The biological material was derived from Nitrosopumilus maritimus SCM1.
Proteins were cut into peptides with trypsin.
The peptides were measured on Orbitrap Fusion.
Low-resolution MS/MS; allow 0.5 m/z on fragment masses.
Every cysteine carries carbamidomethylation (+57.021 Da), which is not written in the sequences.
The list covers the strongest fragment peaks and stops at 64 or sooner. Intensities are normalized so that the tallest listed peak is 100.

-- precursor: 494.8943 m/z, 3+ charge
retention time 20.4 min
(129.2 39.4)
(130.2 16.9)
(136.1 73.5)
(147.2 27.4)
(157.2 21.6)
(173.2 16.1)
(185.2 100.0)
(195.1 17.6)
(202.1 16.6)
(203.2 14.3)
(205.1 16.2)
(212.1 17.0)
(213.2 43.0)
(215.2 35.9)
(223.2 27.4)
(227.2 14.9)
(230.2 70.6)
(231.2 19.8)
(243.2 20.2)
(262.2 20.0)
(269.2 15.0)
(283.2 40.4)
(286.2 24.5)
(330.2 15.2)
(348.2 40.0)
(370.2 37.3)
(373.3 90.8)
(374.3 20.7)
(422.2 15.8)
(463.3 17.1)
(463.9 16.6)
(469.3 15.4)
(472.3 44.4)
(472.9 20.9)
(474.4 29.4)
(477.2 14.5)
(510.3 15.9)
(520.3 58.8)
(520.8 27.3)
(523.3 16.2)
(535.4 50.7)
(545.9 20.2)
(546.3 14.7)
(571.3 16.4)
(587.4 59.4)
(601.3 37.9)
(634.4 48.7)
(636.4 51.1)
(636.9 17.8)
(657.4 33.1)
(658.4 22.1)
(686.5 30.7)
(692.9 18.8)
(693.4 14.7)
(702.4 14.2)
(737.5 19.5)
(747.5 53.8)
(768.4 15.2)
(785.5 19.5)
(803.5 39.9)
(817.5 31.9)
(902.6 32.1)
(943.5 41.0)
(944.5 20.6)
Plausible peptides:
1) DNYFGTQFHPEK	99%
Mods: none; Calculated mass: 1481.6575 Da; Explained intensity: 29%; From protein: Imidazole glycerol phosphate synthase subunit HisH (hisH, A9A5X2); Protein's organism: Nitrosopumilus maritimus; Observed mass: 1481.661 Da
Identified fragments: y1 = 147.2; y3 = 373.3; y4 = 510.3; y5 = 657.4; y6 = 785.5; y8 = 943.5; y8²⁺ = 472.3; y9²⁺ = 545.9; b2 = 230.2; y1-H2O = 129.2; b2-H2O = 212.1; b4-NH3 = 523.3; a2 = 202.1; imm(Y) = 136.1; y3 isotope = 374.3; y8 isotope = 944.5